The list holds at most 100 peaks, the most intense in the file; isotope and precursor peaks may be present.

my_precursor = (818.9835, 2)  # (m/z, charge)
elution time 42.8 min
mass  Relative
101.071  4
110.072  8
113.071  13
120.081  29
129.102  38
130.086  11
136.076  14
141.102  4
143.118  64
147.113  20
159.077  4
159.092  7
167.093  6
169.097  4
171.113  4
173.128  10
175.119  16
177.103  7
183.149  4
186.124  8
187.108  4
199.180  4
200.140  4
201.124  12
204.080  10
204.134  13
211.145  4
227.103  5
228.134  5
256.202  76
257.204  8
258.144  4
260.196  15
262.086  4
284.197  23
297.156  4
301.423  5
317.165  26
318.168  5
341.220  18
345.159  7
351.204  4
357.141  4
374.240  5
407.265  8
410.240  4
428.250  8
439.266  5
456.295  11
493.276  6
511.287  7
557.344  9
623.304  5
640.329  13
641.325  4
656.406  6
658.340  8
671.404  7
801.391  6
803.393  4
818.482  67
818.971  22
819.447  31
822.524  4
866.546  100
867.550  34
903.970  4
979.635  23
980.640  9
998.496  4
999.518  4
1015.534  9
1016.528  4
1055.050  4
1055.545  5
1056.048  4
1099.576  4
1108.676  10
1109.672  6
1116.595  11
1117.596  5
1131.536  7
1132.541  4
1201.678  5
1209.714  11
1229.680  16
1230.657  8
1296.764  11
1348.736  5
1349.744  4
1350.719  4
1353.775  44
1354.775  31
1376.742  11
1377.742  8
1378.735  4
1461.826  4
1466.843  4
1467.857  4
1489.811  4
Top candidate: [+57.0215]-LLGSTELPIVTPALR
P(correct): 85%
Mods: carbamidomethylation on the N-terminus; Formula: C74H129N19O22; Monoisotopic mass: 1635.9560 Da; Precursor error: -2.1 ppm; Backbone bonds with an ion: 11 of 14; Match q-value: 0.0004; Order not fixed by the main ion series: P8-I9, P12-L14
Fragment assignments: 141.102 PA-CO internal, 143.118 a_1, 169.097 PA internal, 171.113 b_1, 173.128 VT-CO internal, 175.119 y_1, 183.149 LP-CO internal, 201.124 VT internal, 211.145 LP internal, 256.202 a_2, 257.204 a_2 M+1, 258.144 LGS internal, 284.197 b_2, 341.220 b_3, 410.240 b_4-H2O, 428.250 b_4, 439.266 y_4-NH3, 456.295 y_4, 511.287 b_5-H2O, 557.344 y_5, 640.329 b_6-H2O, 656.406 y_6, 658.340 b_6, 866.546 y_8, 867.550 y_8 M+1, 979.635 y_9, 980.640 y_9 M+1, 1108.676 y_10, 1109.672 y_10 M+1, 1209.714 y_11, 1296.764 y_12, 1353.775 y_13, 1354.775 y_13 M+1, 1466.843 y_14, 1467.857 y_14 M+1

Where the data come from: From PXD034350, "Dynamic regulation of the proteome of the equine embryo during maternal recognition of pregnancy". Source species: Equus caballus. Sample conditions: material: embryo (conceptus). Enzyme: trypsin. Measured on Q Exactive HF (HCD).